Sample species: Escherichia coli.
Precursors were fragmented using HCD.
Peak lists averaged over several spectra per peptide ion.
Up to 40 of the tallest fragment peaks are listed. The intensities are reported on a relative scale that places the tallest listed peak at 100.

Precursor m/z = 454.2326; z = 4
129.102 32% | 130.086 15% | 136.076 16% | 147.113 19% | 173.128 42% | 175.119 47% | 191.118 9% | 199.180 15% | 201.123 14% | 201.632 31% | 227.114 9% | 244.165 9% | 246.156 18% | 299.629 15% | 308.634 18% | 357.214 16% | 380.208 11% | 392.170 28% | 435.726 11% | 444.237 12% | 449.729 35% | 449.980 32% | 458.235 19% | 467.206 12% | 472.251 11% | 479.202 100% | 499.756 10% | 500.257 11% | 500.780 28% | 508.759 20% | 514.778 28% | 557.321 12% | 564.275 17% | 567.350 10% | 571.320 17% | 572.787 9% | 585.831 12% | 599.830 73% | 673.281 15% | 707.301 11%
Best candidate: SRLDREASLLGHSGC[Carbamidomethyl]R
ID confidence: 99%
Mods: carbamidomethylation on C15 | Elemental formula: C72H124N28O25S | Calculated monoisotopic mass: 1812.9013 Da | Bonds covered: 8 of 15 | Protein match: Uncharacterized chaperone protein YegD (yegD, P36928) | Protein positions: 234-249 | Taxon: Escherichia coli | Stretches of unproven order: S1-D4, R5-S8, G14-C15
Identified fragments:
- 173.128: internal SL-CO
- 175.119: y1
- 201.123: internal SL
- 227.114: b2-NH3
- 299.629: y5-H2O 2+
- 308.634: y5 2+
- 392.170: y3
- 449.729: parent-H2O 4+
- 449.980: parent-NH3 4+
- 458.235: b8 2+
- 472.251: b4
- 479.202: y4
- 514.778: b9 2+
- 571.320: b10 2+
- 599.830: b11 2+
- 673.281: y6